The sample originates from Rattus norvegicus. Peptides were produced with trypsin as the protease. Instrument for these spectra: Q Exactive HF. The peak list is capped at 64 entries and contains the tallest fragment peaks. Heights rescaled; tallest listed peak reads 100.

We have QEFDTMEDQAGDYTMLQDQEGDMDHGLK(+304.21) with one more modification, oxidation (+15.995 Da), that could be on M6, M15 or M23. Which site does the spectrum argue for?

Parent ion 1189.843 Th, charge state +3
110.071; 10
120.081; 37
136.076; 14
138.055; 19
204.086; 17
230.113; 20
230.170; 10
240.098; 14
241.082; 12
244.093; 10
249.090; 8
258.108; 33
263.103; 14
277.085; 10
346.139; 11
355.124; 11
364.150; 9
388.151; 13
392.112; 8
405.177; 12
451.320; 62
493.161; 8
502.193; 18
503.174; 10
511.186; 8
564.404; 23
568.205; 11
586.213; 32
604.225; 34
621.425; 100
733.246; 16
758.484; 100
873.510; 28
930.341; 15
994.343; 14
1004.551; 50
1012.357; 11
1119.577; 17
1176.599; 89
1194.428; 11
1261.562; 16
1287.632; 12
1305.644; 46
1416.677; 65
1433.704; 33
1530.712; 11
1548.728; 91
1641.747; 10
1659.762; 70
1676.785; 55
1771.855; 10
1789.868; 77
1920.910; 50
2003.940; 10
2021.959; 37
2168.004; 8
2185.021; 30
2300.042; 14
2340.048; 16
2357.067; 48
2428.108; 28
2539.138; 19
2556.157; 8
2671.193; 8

Judged by y14 at 1920.910, y15 at 2021.959 and y18 at 2357.067, the fit is to M6 and not to M15. y8 at 1176.599, y11 at 1548.728 and y13 at 1789.868 can be explained by M6 but not by M23. The modified residue is M6: QEFDTM(+15.99)EDQAGDYTMLQDQEGDMDHGLK(+304.21).

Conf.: firm
Identified fragments:
451.320,y1
564.404,y2
621.425,y3
758.484,y4
873.510,y5
1004.551,y6
1119.577,y7
1176.599,y8
1305.644,y9
1433.704,y10
1548.728,y11
1676.785,y12
1789.868,y13
1920.910,y14
2021.959,y15
2185.021,y16
2300.042,y17
2357.067,y18
2428.108,y19
2556.157,y20
2671.193,y21
258.108,b2
405.177,b3
1012.357,b8
1287.632,y9-18
1416.677,y10-17
1530.712,y11-18
1659.762,y12-17
1771.855,y13-18
2003.940,y15-18
2168.004,y16-17
2340.048,y18-17
2539.138,y20-17
240.098,b2-18
241.082,b2-17
388.151,b3-17
502.193,b4-18
503.174,b4-17
604.225,b5-17
994.343,b8-18
1194.428,b10-17
230.113,a2
244.093,internal DQ
249.090,internal TM(+15.99)
263.103,internal FD
277.085,internal M(+15.99)E
346.139,internal FDT-18
364.150,internal FDT
392.112,internal M(+15.99)ED
493.161,internal DTM(+15.99)E
511.186,internal FDTM(+15.99)
110.071,imm(H)
120.081,imm(F)
136.076,imm(Y)